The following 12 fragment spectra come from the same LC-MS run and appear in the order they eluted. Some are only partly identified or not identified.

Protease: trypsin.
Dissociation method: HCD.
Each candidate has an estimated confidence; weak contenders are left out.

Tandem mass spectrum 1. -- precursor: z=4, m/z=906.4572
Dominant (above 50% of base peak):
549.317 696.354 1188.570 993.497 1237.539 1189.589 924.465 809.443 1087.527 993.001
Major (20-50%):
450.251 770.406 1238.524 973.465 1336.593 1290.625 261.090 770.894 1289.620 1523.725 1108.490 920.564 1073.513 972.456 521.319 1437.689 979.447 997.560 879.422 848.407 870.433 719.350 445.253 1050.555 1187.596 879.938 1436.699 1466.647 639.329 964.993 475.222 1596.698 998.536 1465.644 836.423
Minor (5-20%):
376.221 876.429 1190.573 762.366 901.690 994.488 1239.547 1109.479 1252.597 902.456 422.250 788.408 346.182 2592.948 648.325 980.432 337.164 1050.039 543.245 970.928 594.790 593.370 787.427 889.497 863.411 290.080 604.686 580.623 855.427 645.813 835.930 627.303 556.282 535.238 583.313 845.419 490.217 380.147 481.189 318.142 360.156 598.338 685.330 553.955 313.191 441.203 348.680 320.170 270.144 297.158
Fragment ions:
m/z 445.253: y4
m/z 639.329: y6 +GH
m/z 320.170: y6²⁺
m/z 696.354: y7 +G
m/z 348.680: y7²⁺
m/z 809.443: y8 +L
m/z 924.465: y9 +D
m/z 1087.527: y10 +Y
m/z 1188.570: y11 +T
m/z 594.790: y11²⁺
m/z 1289.620: y12 +T
m/z 1436.699: y13 +F
m/z 1523.725: y14 +S
m/z 762.366: y14²⁺
m/z 1437.689: y27²⁺
m/z 313.191: b3 +IAQ
m/z 450.251: b4 +H
m/z 549.317: b5 +V
m/z 997.560: b9
m/z 598.338: b11²⁺ +PT
m/z 770.406: b14²⁺ +SEQ
m/z 835.930: b15²⁺ +M
m/z 879.422: b16²⁺ +S
m/z 993.001: b19²⁺ +LGG
m/z 845.419: b24³⁺
m/z 870.433: b16-H2O²⁺
m/z 422.250: a4
m/z 521.319: a5
m/z 901.690: precursor-NH3⁴⁺
m/z 337.164: internal AQH
m/z 380.147: internal TYD
m/z 543.245: internal PTSEQ
m/z 993.497: b19²⁺ 13C
m/z 1290.625: y12 13C
Match: IAQHVPTLHPTSEQMSLGGISFTTYDLGGHAQAR at M+2 (90%) or IAQHVPTLHPTSEQ(+0.98)MSLGGISFTTYDLGGHAQAR at M+1 (10%)
Deamidation and a 13C precursor both add about 1 Da.
Matched intensity: 47%

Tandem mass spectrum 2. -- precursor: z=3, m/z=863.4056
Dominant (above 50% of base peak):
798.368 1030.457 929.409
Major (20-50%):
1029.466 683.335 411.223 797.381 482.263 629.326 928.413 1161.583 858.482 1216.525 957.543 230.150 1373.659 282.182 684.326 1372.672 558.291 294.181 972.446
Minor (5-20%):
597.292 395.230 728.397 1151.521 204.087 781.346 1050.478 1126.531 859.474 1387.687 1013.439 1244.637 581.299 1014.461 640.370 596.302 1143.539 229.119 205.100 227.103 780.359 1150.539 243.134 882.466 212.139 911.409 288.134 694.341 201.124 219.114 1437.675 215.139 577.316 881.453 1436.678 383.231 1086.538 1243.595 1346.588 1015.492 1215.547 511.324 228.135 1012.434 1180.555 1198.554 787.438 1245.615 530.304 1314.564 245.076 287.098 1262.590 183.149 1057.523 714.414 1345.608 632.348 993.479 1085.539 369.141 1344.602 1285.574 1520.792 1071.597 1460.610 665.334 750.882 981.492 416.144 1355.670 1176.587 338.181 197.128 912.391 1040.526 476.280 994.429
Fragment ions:
m/z 294.181: y2 +FK
m/z 395.230: y3 +T
m/z 482.263: y4 +S
m/z 596.302: y5 +N
m/z 683.335: y6 +S
m/z 797.381: y7 +N
m/z 928.413: y8 +M
m/z 1029.466: y9 +T
m/z 1215.547: y10 +W
m/z 1344.602: y11 +E
m/z 230.150: b2 +TK
m/z 511.324: b5 +PAL
m/z 640.370: b6 +E
m/z 787.438: b7 +F
m/z 858.482: b8 +A
m/z 957.543: b9 +V
m/z 1373.659: b13
m/z 665.334: y6-H2O
m/z 1012.434: y9-NH3
m/z 212.139: b2-H2O
m/z 282.182: internal PAL
m/z 411.223: internal PALE
m/z 558.291: internal PALEF
m/z 629.326: internal PALEFA
m/z 1345.608: y11 13C
Match: TKPALEFAVN(+0.98)GDEWTMNSNSTFK (65%) or TKPALEFAVNGDEWTMN(+0.98)SNSTFK (10%) or TKPALEFAVNGDEWTMNSN(+0.98)STFK (10%)
Positional isomers that this scan does not fully resolve.

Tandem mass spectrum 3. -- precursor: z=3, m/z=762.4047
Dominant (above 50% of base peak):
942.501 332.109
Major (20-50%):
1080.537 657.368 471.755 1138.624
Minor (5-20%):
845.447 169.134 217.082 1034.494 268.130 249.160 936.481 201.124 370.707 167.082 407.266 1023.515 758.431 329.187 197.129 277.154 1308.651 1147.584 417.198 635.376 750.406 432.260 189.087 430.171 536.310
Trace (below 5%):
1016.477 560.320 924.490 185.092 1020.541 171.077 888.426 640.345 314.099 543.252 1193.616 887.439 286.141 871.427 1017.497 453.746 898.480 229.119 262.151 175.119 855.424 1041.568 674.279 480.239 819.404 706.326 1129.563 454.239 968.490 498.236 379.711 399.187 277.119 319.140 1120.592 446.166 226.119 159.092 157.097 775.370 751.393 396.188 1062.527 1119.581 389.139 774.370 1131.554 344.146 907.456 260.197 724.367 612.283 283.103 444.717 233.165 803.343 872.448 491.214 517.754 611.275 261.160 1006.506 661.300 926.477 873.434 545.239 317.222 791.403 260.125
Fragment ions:
m/z 175.119: y1 +R
m/z 262.151: y2 +S
m/z 432.260: y4 +GI
m/z 560.320: y5 +Q
m/z 657.368: y6 +P
m/z 329.187: y6²⁺
m/z 379.711: y7²⁺ +T
m/z 845.447: y8 +S
m/z 942.501: y9 +P
m/z 471.755: y9²⁺
m/z 1041.568: y10 +V
m/z 1138.624: y11 +P
m/z 277.154: b2 +YL
m/z 706.326: b6
m/z 819.404: b7 +L
m/z 1034.494: b10 +SAG
m/z 1147.584: b11 +L
m/z 640.345: y6-NH3
m/z 370.707: y7-H2O²⁺
m/z 924.490: y9-H2O
m/z 888.426: b8-H2O
m/z 1016.477: b10-H2O
m/z 1129.563: b11-H2O
m/z 249.160: a2
m/z 1006.506: a10
m/z 1119.581: a11
m/z 157.097: internal PS-CO
m/z 167.082: internal PS-H2O
m/z 169.134: internal PV-CO
m/z 171.077: internal ST-H2O
m/z 185.092: internal PS
m/z 189.087: internal ST
m/z 197.129: internal PV
m/z 201.124: internal LS
m/z 226.119: internal PQ
m/z 233.165: internal LF-CO
m/z 261.160: internal LF
m/z 268.130: internal PST-H2O
m/z 283.103: internal N(-17.03)GQ
m/z 286.141: internal PST
m/z 396.188: internal N(-17.03)GQL
m/z 407.266: internal LPVP
m/z 430.171: internal FN(-17.03)GQ
m/z 1120.592: a11 13C
Match: YLFN(-17.03)GQLSAGLPVPSTPQGISR (55%) or YLFNGQ(-17.03)LSAGLPVPSTPQGISR (20%)
Positional isomers that this scan does not fully resolve.

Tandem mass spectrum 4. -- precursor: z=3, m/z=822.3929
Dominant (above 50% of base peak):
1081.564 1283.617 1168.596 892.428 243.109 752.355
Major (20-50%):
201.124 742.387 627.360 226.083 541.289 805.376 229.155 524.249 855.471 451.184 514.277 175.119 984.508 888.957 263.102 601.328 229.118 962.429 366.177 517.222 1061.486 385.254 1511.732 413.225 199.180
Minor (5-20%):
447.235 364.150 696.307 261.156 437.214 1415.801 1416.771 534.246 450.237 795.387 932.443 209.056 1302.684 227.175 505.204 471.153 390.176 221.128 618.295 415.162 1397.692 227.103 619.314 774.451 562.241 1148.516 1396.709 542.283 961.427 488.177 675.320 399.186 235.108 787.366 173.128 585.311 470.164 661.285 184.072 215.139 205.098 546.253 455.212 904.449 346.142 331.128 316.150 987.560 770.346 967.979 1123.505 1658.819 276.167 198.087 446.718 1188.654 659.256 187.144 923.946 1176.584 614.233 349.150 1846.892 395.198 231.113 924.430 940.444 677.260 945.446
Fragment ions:
m/z 175.119: y1 +R
m/z 276.167: y2 +T
m/z 413.225: y3 +H
m/z 514.277: y4 +T
m/z 627.360: y5 +L
m/z 742.387: y6 +D
m/z 855.471: y7 +I
m/z 984.508: y8 +E
m/z 1081.564: y9 +P
m/z 541.289: y9²⁺
m/z 1168.596: y10 +S
m/z 1283.617: y11 +D
m/z 1396.709: y12 +I
m/z 1511.732: y13 +D
m/z 1658.819: y14 +F
m/z 1846.892: y16 +ST
m/z 923.946: y16²⁺
m/z 243.109: b2 +NQ
m/z 390.176: b3 +F
m/z 505.204: b4 +D
m/z 618.295: b5 +L
m/z 226.083: b2-NH3
m/z 488.177: b4-NH3
m/z 316.150: internal DLS
m/z 346.142: internal TFD-H2O
m/z 364.150: internal TFD
m/z 451.184: internal STFD
m/z 455.212: internal PEID
Match: NQFDLSTFDIDSPEIDLTHTR at M+1 (99%)
Matched intensity: 40%

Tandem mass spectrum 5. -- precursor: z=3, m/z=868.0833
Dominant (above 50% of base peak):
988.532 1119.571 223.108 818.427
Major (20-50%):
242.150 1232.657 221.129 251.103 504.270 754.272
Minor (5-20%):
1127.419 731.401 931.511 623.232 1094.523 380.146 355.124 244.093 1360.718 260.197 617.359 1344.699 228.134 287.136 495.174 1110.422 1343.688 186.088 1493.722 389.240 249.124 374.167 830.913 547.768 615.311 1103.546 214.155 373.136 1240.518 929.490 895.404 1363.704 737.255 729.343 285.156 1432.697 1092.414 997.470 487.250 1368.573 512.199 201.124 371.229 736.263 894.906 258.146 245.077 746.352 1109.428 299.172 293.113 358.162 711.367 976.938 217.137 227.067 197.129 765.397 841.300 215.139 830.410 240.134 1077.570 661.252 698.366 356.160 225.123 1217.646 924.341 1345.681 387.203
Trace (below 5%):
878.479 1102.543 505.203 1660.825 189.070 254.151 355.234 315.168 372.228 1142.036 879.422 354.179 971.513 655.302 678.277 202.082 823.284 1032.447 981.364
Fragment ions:
m/z 260.197: y2 +LK
m/z 389.240: y3 +E
m/z 504.270: y4 +D
m/z 731.401: y6 +NL
m/z 818.427: y7 +S
m/z 931.511: y8 +L
m/z 988.532: y9 +G
m/z 1119.571: y10 +M
m/z 1232.657: y11 +I
m/z 1360.718: y12 +Q
m/z 251.103: b2 +SY
m/z 380.146: b3 +E
m/z 495.174: b4 +D
m/z 623.232: b5 +Q
m/z 754.272: b6 +M
m/z 841.300: b7 +S
m/z 1240.518: b11
m/z 1368.573: b12 +Q
m/z 371.229: y3-H2O
m/z 971.513: y9-NH3
m/z 1102.543: y10-NH3
m/z 1343.688: y12-NH3
m/z 736.263: b6-H2O
m/z 924.341: b8-H2O
m/z 981.364: b9-H2O
m/z 1109.428: b10-H2O
m/z 223.108: a2
m/z 186.088: internal GQ
m/z 189.070: internal MG
m/z 201.124: internal LS
m/z 202.082: internal SN
m/z 214.155: internal QI-CO
m/z 227.067: internal ED-H2O
m/z 228.134: internal NL
m/z 240.134: internal GLS-H2O
m/z 242.150: internal QI
m/z 244.093: internal DQ
m/z 245.077: internal ED
m/z 258.146: internal GLS
m/z 287.136: internal TGQ
m/z 293.113: internal YE
m/z 299.172: internal GQI
m/z 315.168: internal LSN
m/z 355.124: internal EDQ-H2O
m/z 355.234: internal IQI
m/z 358.162: internal LDE
m/z 373.136: internal EDQ
m/z 374.167: internal STGQ
m/z 1103.546: y10-NH3 13C
m/z 1344.699: y12-NH3 13C
Match: SYEDQMSTGQIQIMGLSNLDELK at M+2 (99%)
Matched intensity: 68%

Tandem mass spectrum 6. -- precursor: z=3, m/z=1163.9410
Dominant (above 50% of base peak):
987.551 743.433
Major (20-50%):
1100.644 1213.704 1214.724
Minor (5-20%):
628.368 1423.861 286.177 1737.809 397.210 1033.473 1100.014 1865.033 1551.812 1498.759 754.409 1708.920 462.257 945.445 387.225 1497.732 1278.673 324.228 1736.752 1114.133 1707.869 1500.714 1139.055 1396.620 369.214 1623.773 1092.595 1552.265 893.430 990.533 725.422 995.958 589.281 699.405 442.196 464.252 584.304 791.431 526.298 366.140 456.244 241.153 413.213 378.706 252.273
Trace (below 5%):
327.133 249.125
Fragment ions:
m/z 462.257: y4
m/z 743.433: y7 +PAI
m/z 987.551: y9 +PF
m/z 1100.644: y10 +L
m/z 1423.861: y13 +PII
m/z 1865.033: y17
m/z 286.177: b3 +SVV
m/z 387.225: b4 +T
m/z 1623.773: b15
m/z 628.368: y6-H2O
m/z 725.422: y7-H2O
m/z 1498.759: y27-H2O²⁺
m/z 369.214: b4-H2O
m/z 456.244: b5-H2O
m/z 584.304: b6-H2O
m/z 324.228: internal PII
m/z 397.210: internal PAID
m/z 442.196: internal PTEN
Match: SVVTSQENDDAVQHLPTENPIILPFPAIDLSK at M+2 (70%) or SVVTSQENDDAVQHLPTEN(+0.98)PIILPFPAIDLSK at M+1 (5%) or SVVTSQEN(+0.98)DDAVQHLPTENPIILPFPAIDLSK at M+1 (5%)
Deamidation and a 13C precursor both add about 1 Da.

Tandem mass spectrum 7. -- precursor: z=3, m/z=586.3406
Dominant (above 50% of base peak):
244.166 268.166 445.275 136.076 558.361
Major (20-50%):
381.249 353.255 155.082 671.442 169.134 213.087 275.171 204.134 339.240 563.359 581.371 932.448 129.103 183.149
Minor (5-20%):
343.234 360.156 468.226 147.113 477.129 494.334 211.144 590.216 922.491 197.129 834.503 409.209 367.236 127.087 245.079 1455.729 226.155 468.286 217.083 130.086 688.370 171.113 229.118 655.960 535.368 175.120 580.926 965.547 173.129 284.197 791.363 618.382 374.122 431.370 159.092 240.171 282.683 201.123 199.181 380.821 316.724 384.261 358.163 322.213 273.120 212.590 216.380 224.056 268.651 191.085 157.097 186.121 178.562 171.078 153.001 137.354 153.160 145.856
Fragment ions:
m/z 147.113: y1 +K
m/z 204.134: y2 +G
m/z 275.171: y3 +A
m/z 445.275: y5 +GL
m/z 558.361: y6 +I
m/z 671.442: y7 +I
m/z 834.503: y8 +Y
m/z 155.082: b2 +GP
m/z 268.166: b3 +L
m/z 367.236: b4 +V
m/z 563.359: b6 +PV
m/z 922.491: b9 +PDF
m/z 129.103: y1-H2O
m/z 130.086: y1-NH3
m/z 186.121: y4-NH3²⁺
m/z 127.087: a2
m/z 240.171: a3
m/z 339.240: a4
m/z 284.197: internal IIG
m/z 360.156: internal PDF
m/z 409.209: internal PVPD
m/z 136.076: immonium Y
Match: GPLVPVPDFYIIGLAGK at M+1 (99%)
Matched intensity: 44%

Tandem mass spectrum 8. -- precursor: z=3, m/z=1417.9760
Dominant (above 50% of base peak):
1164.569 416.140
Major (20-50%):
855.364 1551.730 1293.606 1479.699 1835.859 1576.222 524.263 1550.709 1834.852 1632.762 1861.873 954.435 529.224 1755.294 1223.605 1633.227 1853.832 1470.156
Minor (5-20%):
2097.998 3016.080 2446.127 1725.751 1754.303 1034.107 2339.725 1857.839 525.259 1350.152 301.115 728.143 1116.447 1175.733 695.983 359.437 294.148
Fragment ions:
m/z 524.263: y3 +YWR
m/z 855.364: y6 +SED
m/z 954.435: y7 +V
m/z 1164.569: y9 +PL
m/z 1293.606: y10 +E
m/z 1479.699: y11 +W
m/z 1550.709: y12 +A
m/z 1835.859: y15 +GN(+0.98)I
m/z 2097.998: y17 +YV
m/z 2446.127: y20 +PNH
m/z 1576.222: y26²⁺
m/z 1632.762: y27²⁺ +I
m/z 1725.751: y29²⁺ +GE
m/z 1754.303: y30²⁺ +G
m/z 1861.873: y32²⁺ +TN
m/z 301.115: b3 +DAN
m/z 416.140: b4 +D
m/z 529.224: b5 +I
m/z 525.259: y8-H2O²⁺
Match: DANDITNGGEITLC(+57.02)DTDPNHYVGN(+0.98)IAWEPLVSEDYWR at M+1 (90%)
Matched intensity: 67%

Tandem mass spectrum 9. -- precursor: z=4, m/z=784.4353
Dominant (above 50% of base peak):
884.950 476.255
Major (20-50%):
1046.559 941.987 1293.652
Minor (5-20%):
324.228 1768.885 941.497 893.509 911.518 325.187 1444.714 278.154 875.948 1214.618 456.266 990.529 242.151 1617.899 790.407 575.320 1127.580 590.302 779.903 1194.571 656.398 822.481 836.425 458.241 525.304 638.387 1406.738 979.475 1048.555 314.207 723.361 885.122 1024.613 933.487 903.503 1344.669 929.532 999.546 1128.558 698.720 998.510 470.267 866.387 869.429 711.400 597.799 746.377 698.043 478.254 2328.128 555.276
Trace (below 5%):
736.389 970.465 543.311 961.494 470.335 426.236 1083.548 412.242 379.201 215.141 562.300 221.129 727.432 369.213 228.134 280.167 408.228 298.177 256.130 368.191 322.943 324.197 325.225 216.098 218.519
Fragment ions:
m/z 278.154: y2 +MK
m/z 379.201: y3 +T
m/z 476.255: y4 +P
m/z 575.320: y5 +V
m/z 790.407: y7 +SQ
m/z 903.503: y8 +L
m/z 990.529: y9 +S
m/z 1127.580: y10 +H
m/z 1214.618: y11 +S
m/z 1444.714: y13 +TE
m/z 836.425: y15²⁺ +NL
m/z 1768.885: y16 +P
m/z 884.950: y16²⁺
m/z 590.302: y16³⁺
m/z 941.497: y17²⁺ +I
m/z 1046.559: y19²⁺ +PI
m/z 698.043: y19³⁺
m/z 314.207: b3 +SLL
m/z 543.311: b5 +QT
m/z 656.398: b6 +I
m/z 929.532: b9 +TTA
m/z 458.241: y4-H2O
m/z 875.948: y16-H2O²⁺
m/z 525.304: b5-H2O
m/z 638.387: b6-H2O
m/z 911.518: b9-H2O
m/z 1024.613: b10-H2O
m/z 215.141: internal TI
m/z 216.098: internal SQ
m/z 228.134: internal NL
m/z 242.151: internal LQ
m/z 280.167: internal VPT-H2O
m/z 298.177: internal VPT
m/z 324.228: internal LPI
m/z 325.187: internal IPN
m/z 426.236: internal PNLT
m/z 555.276: internal PNLTE
Match: SLLQTITTALPIIPNLTESHSLSQVPTMK at M+1 (99%)
Matched intensity: 63%

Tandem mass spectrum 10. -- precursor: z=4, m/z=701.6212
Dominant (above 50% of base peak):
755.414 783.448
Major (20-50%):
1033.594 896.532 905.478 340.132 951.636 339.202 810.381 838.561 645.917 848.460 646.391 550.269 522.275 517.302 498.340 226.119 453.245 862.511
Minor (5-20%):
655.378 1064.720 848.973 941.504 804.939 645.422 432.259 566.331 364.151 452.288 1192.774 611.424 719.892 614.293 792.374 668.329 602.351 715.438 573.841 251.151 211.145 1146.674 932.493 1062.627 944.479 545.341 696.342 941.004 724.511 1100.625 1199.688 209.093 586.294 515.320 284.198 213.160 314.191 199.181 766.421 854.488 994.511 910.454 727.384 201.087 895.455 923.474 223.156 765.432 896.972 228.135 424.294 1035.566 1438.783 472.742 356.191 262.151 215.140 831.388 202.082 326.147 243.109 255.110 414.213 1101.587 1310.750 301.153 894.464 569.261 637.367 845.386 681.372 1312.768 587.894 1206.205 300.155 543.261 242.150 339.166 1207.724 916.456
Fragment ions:
m/z 262.151: y2 +SR
m/z 432.259: y4 +GI
m/z 545.341: y5 +L
m/z 646.391: y6 +T
m/z 783.448: y7 +H
m/z 896.532: y8 +I
m/z 1033.594: y9 +H
m/z 517.302: y9²⁺
m/z 1146.674: y10 +I
m/z 573.841: y10²⁺
m/z 655.378: y11²⁺ +Y
m/z 1438.783: y12 +E
m/z 719.892: y12²⁺
m/z 755.414: y13²⁺ +A
m/z 804.939: y14²⁺ +V
m/z 848.460: y15²⁺ +S
m/z 905.478: y16²⁺ +N
m/z 941.004: y17²⁺ +A
m/z 696.342: b6
m/z 810.381: b7 +N
m/z 923.474: b8 +I
m/z 994.511: b9 +A
m/z 765.432: y7-H2O
m/z 766.421: y7-NH3
m/z 896.972: y16-NH3²⁺
m/z 932.493: y17-NH3²⁺
m/z 209.093: b2-H2O
m/z 340.132: b3-H2O
m/z 550.269: b5-H2O
m/z 792.374: b7-H2O
m/z 201.087: internal AE
m/z 202.082: internal NS
m/z 211.145: internal PI
m/z 215.140: internal TL
m/z 223.156: internal IH-CO
m/z 228.135: internal NI
m/z 242.150: internal IQ
m/z 243.109: internal QN
m/z 251.151: internal IH
m/z 284.198: internal LGI
m/z 300.155: internal VAE
m/z 301.153: internal NSV
m/z 339.202: internal PIQ
m/z 356.191: internal IQN
m/z 364.151: internal AEY
m/z 414.213: internal YIH
m/z 453.245: internal PIQN
m/z 543.261: internal EYIH
m/z 566.331: internal PIQNI
m/z 637.367: internal PIQNIA
m/z 941.504: y17²⁺ 13C
Match: EPMPIQNIANSVAEYIHIHTLGISR (99%)
Matched intensity: 61%

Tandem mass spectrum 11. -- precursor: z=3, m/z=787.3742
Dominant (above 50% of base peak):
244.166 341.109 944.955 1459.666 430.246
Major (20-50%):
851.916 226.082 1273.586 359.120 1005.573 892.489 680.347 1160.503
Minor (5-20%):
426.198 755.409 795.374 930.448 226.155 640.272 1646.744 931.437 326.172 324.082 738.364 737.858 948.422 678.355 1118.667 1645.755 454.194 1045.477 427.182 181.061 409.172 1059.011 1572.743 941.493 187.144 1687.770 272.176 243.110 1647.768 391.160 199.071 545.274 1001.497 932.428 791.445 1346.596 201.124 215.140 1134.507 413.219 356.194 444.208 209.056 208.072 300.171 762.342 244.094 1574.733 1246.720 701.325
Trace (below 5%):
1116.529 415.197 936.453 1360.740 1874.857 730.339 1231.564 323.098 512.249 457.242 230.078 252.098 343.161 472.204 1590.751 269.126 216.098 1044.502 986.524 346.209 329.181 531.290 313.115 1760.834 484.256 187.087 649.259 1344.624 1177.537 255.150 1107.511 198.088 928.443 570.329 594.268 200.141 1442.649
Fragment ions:
m/z 244.166: y2 +PK
m/z 430.246: y3 +W
m/z 545.274: y4 +D
m/z 755.409: y6 +PL
m/z 941.493: y7 +W
m/z 680.347: y10²⁺ +FRD
m/z 737.858: y11²⁺ +D
m/z 795.374: y12²⁺ +D
m/z 851.916: y13²⁺ +L
m/z 944.955: y14²⁺ +W
m/z 1001.497: y15²⁺ +L
m/z 1059.011: y16²⁺ +D
m/z 244.094: b2 +EN
m/z 359.120: b3 +D
m/z 472.204: b4 +L
m/z 1107.511: b17²⁺
m/z 226.155: y2-H2O
m/z 413.219: y3-NH3
m/z 226.082: b2-H2O
m/z 341.109: b3-H2O
m/z 454.194: b4-H2O
m/z 640.272: b5-H2O
m/z 216.098: a2
m/z 444.208: a4
m/z 230.078: internal ND
m/z 272.176: internal LW-CO
m/z 300.171: internal LW
m/z 326.172: internal PLD
m/z 343.161: internal NDL
m/z 415.197: internal DLW
m/z 512.249: internal DWPL
m/z 738.364: y11²⁺ 13C
Match: ENDLWLDDFRDWPLDWPK (99%)
Matched intensity: 52%

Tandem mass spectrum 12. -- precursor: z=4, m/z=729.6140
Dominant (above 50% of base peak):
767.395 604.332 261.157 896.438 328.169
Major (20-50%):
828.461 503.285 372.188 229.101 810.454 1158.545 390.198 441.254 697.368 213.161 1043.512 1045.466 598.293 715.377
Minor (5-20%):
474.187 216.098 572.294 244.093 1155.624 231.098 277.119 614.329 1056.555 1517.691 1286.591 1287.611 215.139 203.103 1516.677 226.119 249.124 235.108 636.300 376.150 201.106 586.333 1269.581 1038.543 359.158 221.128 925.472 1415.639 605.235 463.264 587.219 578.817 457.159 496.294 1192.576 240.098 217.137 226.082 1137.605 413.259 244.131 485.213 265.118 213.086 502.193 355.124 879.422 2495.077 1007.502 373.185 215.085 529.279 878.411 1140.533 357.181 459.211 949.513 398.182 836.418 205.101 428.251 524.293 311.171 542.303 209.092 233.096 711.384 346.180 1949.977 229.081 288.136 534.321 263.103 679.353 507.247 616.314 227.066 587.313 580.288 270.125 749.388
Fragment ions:
m/z 261.157: y2 +NK
m/z 390.198: y3 +E
m/z 503.285: y4 +L
m/z 604.332: y5 +T
m/z 767.395: y6 +Y
m/z 896.438: y7 +E
m/z 1043.512: y8 +F
m/z 1158.545: y9 +D
m/z 1286.591: y10 +Q
m/z 1415.639: y11 +E
m/z 1516.677: y12 +T
m/z 213.161: b2 +VL
m/z 428.251: b4 +SQ
m/z 614.329: b5 +W
m/z 715.377: b6 +T
m/z 828.461: b7 +L
m/z 1056.555: b9 +PM
m/z 1155.624: b10 +V
m/z 244.131: y2-NH3
m/z 372.188: y3-H2O
m/z 749.388: y6-H2O
m/z 879.422: y7-NH3
m/z 1140.533: y9-H2O
m/z 1269.581: y10-NH3
m/z 697.368: b6-H2O
m/z 810.454: b7-H2O
m/z 1038.543: b9-H2O
m/z 1137.605: b10-H2O
m/z 586.333: a5
m/z 201.106: internal PM-CO
m/z 203.103: internal TE-CO
m/z 205.101: internal MT-CO
m/z 213.086: internal TE-H2O
m/z 215.085: internal MT-H2O
m/z 215.139: internal TL
m/z 216.098: internal SQ
m/z 229.101: internal PM
m/z 231.098: internal TE
m/z 233.096: internal MT
m/z 235.108: internal DF-CO
m/z 244.093: internal QD
m/z 249.124: internal FE-CO
m/z 263.103: internal DF
m/z 265.118: internal YT
m/z 270.125: internal WT-H2O
m/z 277.119: internal FE
m/z 288.136: internal WT
m/z 328.169: internal PMV
m/z 346.180: internal LMT
m/z 357.181: internal LEN
m/z 359.158: internal TEQ
m/z 441.254: internal LPMV
m/z 474.187: internal TEQD
m/z 507.247: internal EYTL
m/z 529.279: internal QWTL
m/z 572.294: internal PMVLM
m/z 1517.691: y12 13C
Match: VLSQWTLPMVLMTEQDFEYTLENK (99%)
Matched intensity: 75%